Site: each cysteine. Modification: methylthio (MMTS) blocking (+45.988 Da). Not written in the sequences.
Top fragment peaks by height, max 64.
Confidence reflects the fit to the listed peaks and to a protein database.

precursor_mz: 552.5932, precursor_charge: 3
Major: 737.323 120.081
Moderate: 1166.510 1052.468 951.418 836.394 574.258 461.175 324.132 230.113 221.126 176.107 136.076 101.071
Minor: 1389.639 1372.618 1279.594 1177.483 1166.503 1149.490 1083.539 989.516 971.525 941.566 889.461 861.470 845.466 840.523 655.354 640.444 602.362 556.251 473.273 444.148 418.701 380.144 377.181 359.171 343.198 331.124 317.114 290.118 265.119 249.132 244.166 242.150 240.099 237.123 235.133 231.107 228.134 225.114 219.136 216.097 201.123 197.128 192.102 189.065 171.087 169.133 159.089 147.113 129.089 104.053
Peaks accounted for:
- y3 +HCR, 461.175
- y4 +I, 574.258
- y5 +Y, 737.323
- y6 +V, 836.394
- y6^2, 418.701
- y7 +D, 951.418
- y8 +T, 1052.468
- y9 +N, 1166.510
- y10 +L, 1279.594
- b3 +FTQ, 377.181
- y3-NH3, 444.148
- y4-H2O, 556.251
- y9-NH3, 1149.490
- y11-H2O, 1389.639
- b3-H2O, 359.171
- a2, 221.126
- internal NT, 216.097
- internal LN, 228.134
- internal TQ, 230.113
- internal QL, 242.150
- internal NTD, 331.124
- internal TQL, 343.198
- imm. Q, 101.071
- imm. F, 120.081
- imm. Y, 136.076
Possible identities:
#1 FTQLNTDVYIHCR, probability 0.99
Modifications: only the fixed ones
Chemical formula: C72H110N20O21S2
Precursor mass error: -1.1 ppm
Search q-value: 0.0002
Residues the ladder does not order: F1-Q3, H11-R13
Probable co-eluting peptide: YTDLLVGVPK, 2+, precursor 552.82. Ions: y1 147.113, y2 244.166, b2 265.119, b3 380.144, y8 840.523, b8 861.470, y9 941.566

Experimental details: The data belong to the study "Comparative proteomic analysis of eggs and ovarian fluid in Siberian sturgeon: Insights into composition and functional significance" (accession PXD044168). In terms of species, the sample is from Acipenser baerii. Digestion enzyme: trypsin. MS/MS acquired on Orbitrap Exploris 480.